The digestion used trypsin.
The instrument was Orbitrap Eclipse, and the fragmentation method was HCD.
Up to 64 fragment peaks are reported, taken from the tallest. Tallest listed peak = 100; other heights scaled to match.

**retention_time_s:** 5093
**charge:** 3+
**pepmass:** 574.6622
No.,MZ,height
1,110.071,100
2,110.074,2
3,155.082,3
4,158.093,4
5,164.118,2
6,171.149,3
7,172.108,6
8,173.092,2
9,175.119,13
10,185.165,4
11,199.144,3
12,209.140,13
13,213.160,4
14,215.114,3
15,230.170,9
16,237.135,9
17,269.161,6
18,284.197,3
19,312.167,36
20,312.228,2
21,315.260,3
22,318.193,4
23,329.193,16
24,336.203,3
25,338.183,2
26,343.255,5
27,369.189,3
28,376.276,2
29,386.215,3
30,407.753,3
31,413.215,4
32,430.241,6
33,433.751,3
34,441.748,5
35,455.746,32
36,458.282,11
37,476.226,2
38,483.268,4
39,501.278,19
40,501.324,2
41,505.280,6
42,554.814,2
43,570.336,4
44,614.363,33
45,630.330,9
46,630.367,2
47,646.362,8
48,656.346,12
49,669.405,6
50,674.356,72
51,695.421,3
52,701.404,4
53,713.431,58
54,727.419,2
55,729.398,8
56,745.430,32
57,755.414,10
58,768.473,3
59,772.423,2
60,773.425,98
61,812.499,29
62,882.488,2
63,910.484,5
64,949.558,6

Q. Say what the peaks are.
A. 110.071 [imm H], 773.425 [b5], 674.356 [b4], 713.431 [y7], 312.167 [y3-NH3], 614.363 [y6], 455.746 [b6++], 745.430 [a5], 812.499 [y8], 501.278 [y5], 329.193 [y3], 209.140 [int(VH-CO)], 175.119 [y1], 656.346 [b4-H2O], 458.282 [b2], 755.414 [b5-H2O], 230.170 [whole tag], 237.135 [int(VH)], 646.362 [a4], 430.241 [y4], 505.280 [b7++], 949.558 [y9], 343.255 [b1], 910.484 [b6], 213.160 [int(VI)], 413.215 [y4-NH3], 185.165 [int(VI-CO)], 483.268 [y5-H2O], 158.093 [y1-NH3], 695.421 [y7-H2O], 215.114 [y2-NH3], 284.197 [int(VIA)], 199.144 [int(VV)], 336.203 [int(VHV)], 315.260 [a1], 171.149 [int(VV-CO)], 155.082 [int(PG)], 338.183 [int(TVH)], 554.814 [b8++], 173.092 [int(AT)], 312.228 [int(VVI)], 882.488 [a6]

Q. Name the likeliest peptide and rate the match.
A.
#1 [+229.1629]-LDDTVHVVIATPGR, 0.99

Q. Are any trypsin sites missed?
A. None.

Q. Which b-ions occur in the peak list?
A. b1, b2, b4, b5, b6, b7 and b8.